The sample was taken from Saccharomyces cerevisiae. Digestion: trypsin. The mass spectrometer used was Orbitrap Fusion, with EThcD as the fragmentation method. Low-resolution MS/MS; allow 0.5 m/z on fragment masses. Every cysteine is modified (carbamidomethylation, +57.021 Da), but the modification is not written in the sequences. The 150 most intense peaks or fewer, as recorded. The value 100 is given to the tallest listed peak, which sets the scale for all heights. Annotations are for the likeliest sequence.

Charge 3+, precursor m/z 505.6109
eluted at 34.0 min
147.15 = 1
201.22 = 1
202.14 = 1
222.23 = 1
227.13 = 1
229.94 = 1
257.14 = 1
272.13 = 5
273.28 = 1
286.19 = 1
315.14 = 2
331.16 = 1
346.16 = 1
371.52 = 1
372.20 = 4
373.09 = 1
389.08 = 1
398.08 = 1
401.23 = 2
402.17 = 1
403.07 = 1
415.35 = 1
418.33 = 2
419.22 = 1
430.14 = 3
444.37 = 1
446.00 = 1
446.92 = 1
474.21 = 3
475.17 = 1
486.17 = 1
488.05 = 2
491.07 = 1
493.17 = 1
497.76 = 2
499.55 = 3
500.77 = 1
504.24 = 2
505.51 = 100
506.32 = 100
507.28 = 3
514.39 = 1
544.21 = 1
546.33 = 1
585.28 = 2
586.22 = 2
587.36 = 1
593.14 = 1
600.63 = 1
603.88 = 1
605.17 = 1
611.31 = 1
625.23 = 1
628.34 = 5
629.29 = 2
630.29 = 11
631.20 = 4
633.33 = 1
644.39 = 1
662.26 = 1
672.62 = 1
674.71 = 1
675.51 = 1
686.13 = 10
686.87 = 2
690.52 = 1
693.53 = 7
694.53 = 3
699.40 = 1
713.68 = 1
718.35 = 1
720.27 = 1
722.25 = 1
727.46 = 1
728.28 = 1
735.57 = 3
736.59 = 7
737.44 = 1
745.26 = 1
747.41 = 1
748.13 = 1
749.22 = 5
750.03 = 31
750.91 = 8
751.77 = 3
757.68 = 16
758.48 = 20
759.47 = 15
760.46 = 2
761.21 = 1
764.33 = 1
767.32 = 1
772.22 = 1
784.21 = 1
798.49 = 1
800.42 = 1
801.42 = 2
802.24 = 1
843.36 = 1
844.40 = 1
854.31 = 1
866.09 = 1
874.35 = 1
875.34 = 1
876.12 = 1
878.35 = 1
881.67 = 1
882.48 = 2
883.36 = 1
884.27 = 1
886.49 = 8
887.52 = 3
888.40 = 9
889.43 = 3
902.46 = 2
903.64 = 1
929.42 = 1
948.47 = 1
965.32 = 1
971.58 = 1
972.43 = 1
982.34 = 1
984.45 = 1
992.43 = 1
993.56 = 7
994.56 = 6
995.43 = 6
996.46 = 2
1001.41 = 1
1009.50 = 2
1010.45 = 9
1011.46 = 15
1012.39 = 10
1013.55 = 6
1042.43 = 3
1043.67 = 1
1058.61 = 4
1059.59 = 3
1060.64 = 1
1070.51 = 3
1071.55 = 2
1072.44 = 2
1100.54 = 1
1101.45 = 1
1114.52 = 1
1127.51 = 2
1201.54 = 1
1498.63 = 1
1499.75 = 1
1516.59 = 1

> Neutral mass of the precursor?
The m/z less the proton mass (1.00728), all multiplied by 3, is 1513.811 Da.

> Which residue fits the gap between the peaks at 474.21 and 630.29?
The separation is 156.08, consistent with arginine (R) at residue mass 156.10.

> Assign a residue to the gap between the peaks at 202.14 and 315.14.
The match is leucine or isoleucine (L/I): gap 113.00, residue mass 113.08.

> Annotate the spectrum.
147.15 = y1 +K | 418.33 = y4 +SLA | 644.39 = y6 +LI | 902.46 = y8 +EE | 1058.61 = y9 +R | 202.14 = z2 +AK | 315.14 = z3 +L | 628.34 = z6 +LIS | 886.49 = z8 +EE | 686.13 = z12 2+ | 984.45 = b8 | 346.16 = c3 +QEA | 474.21 = c4 +Q | 630.29 = c5 +R | 888.40 = c7 +EE | 1114.52 = c9 +LI | 693.53 = c12 2+ +SLA | 401.23 = y4-NH3 | 499.55 = p-H2O 3+

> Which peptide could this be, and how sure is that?
QEAQREELISLAK [very high]

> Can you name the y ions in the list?
y1, y4, y6, y8 and y9.

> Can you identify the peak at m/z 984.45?
m/z 984.45 represents b8, namely the first 8 residues (QEAQREEL), charge 1+.